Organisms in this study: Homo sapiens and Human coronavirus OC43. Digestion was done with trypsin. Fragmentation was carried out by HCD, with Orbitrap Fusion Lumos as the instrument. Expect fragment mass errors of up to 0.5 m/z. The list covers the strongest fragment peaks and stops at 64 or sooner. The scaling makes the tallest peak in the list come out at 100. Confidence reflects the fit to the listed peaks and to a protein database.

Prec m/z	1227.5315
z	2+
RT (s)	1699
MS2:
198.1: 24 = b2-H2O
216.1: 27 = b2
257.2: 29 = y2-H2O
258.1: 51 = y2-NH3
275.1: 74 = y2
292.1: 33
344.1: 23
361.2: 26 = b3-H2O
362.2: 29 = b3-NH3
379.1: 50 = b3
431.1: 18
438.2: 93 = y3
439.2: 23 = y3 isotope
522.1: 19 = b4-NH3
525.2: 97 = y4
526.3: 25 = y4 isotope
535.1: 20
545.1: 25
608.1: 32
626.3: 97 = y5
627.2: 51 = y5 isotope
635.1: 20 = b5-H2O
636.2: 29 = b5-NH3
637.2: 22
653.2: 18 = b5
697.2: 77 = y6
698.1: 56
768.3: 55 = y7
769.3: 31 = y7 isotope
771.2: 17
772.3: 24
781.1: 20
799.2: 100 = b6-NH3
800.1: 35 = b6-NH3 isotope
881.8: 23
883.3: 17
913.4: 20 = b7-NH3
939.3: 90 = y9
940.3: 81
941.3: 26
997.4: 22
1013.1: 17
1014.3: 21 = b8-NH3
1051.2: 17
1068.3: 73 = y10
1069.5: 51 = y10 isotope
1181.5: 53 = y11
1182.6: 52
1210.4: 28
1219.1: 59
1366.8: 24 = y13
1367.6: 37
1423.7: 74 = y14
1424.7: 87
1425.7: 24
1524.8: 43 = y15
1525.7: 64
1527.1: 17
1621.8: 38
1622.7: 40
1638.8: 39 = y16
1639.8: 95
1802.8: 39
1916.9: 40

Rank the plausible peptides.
{"QSYC(cam)NYNTGGQLEGNAATSYQK": 0.99}

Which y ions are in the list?
y2, y3, y4, y5, y6, y7, y9, y10, y11, y13, y14, y15 and y16.

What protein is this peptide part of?
Isoform 3 of Kinesin-like protein KIF1B (KIF1B, O60333-3, Homo sapiens), residues 1098 to 1119.

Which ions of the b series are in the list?
b2, b3 and b5.

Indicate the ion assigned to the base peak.
m/z 799.2 is b6-NH3: the first 6 residues (QSYCNY), charge 1+ after loss of ammonia.